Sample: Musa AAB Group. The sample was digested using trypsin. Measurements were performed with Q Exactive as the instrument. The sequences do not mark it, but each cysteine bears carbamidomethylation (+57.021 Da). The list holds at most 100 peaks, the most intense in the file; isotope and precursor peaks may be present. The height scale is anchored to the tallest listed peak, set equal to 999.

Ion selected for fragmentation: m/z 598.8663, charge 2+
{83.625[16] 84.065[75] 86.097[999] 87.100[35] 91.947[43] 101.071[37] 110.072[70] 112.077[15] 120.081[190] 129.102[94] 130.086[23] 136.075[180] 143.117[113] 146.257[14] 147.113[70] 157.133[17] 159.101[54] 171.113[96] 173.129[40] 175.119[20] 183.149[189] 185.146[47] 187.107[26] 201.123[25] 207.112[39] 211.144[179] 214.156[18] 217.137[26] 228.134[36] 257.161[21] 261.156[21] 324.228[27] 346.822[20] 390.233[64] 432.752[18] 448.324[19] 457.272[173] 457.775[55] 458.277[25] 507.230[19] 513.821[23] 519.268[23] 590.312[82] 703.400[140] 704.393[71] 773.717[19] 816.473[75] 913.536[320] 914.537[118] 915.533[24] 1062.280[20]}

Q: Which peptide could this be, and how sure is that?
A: GLIPLLAEGSVK (firm)

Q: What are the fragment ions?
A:
147.113,y1
390.233,y4
519.268,y5
590.312,y6
703.400,y7
816.473,y8
913.536,y9
457.272,y9 2+
513.821,y10 2+
171.113,b2
129.102,y1-H2O
130.086,y1-NH3
143.117,a2
183.149,internal-IP-CO
187.107,internal-SV
211.144,internal-IP
324.228,internal-LIP
86.097,L/I immonium
87.100,L/I immonium isotope
457.775,y9 2+ isotope
458.277,y9 2+ 2nd isotope
914.537,y9 isotope
915.533,y9 2nd isotope

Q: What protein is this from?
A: Pyruvate kinase (GSMUA_61030.1, A0A8D7FPY4, Musa acuminata), residues 456 to 467 (other genes whose proteins hold it: 2).